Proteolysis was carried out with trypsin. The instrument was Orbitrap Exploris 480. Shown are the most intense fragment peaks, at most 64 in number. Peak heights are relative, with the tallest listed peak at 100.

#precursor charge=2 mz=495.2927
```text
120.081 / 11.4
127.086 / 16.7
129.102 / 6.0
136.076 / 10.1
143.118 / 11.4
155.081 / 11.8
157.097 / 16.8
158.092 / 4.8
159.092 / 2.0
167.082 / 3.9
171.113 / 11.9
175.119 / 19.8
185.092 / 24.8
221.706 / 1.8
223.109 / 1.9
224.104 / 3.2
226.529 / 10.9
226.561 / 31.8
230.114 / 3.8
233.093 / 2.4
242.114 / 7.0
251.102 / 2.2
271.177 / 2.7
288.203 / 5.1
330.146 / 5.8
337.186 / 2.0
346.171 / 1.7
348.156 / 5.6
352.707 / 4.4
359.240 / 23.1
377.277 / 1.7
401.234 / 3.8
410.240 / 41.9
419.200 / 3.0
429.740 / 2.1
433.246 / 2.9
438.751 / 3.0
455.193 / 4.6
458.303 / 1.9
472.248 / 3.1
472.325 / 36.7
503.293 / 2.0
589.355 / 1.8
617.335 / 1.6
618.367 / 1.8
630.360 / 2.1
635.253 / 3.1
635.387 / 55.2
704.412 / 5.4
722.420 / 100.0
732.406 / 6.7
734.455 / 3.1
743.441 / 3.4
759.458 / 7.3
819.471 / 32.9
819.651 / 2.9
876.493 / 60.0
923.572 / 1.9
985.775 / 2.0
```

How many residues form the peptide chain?
The peptide is 9 residues long.

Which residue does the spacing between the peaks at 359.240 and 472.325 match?
gap=113.085; residue=leucine or isoleucine (L/I); residue mass=113.084

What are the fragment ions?
y1: 175.119
y2: 288.203
y3: 359.240
y4: 472.325
y5: 635.387
y6: 722.420
y7: 819.471
y7^2: 410.240
y8: 876.493
y8^2: 438.751
b2: 171.113
y1-NH3: 158.092
y2-NH3: 271.177
y5-NH3: 618.367
y6-H2O: 704.412
y6-H2O^2: 352.707
y7-H2O^2: 401.234
b4-H2O: 337.186
a2: 143.118
internal-GP-CO: 127.086
internal-GP: 155.081
internal-PS-CO: 157.097
internal-PS-H2O: 167.082
internal-PS: 185.092
internal-SY-CO: 223.109
internal-GPS-H2O: 224.104
internal-SY-H2O: 233.093
internal-GPS: 242.114
internal-SY: 251.102
internal-PSY-H2O: 330.146
internal-PSY: 348.156
imm Y: 136.076

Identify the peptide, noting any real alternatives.
LGPSYLALR [99%]

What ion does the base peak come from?
That's y6 at m/z 722.420, in other words the last 6 residues (SYLALR), charge 1+.